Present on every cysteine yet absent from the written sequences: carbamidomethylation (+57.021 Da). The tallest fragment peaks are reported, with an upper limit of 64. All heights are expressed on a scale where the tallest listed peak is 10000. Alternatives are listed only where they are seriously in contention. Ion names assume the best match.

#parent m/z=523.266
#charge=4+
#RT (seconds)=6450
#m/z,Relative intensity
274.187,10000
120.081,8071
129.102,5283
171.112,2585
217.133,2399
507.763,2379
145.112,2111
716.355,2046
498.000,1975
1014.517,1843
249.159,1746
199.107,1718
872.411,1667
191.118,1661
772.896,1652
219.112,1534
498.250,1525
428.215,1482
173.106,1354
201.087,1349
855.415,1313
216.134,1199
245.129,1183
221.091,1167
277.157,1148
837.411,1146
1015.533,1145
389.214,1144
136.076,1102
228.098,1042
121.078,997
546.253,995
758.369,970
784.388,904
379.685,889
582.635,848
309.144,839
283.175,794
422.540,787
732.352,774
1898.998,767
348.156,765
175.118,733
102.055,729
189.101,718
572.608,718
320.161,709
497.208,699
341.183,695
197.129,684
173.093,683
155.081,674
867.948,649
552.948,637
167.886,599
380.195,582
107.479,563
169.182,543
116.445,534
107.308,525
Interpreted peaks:
- 274.187: y2
- 120.081: immonium F
- 171.112: a2
- 507.763: y9++
- 716.355: y13++
- 498.000: y18++++
- 1014.517: y9
- 199.107: b2
- 772.896: y14++
- 498.250: y18++++ isotope
- 837.411: y15++
- 389.214: y3
- 546.253: b5
- 283.175: internal KPG
- 732.352: y6
- 348.156: internal FAE
- 175.118: y1
- 102.055: immonium E
Call: TPFAELDSSKPGKDDIDVR
Confidence: 0.99
Modified residues: none | Molecular formula: C90H144N24O33 | Monoisotopic mass: 2089.0328 Da | Intensity explained: 46% | Cleavages seen: 10 of 18 | Source protein: Ferredoxin--nitrite reductase, chloroplastic (Nii1, Q8LSZ5) | Residues whose order the peaks leave open: F3-A4, D7-K10, P11-K13, D14-I16

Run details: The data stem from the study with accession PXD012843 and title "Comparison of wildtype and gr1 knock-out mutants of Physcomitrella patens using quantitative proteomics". organism=Physcomitrium patens. Sample conditions: material: protonema; treatment: low light; mixed genotypes: wild type background (plastid roGFP2 sensor line) and gr1 knockout. Proteins were digested with trypsin. MS/MS on Q Exactive, fragmentation by HCD.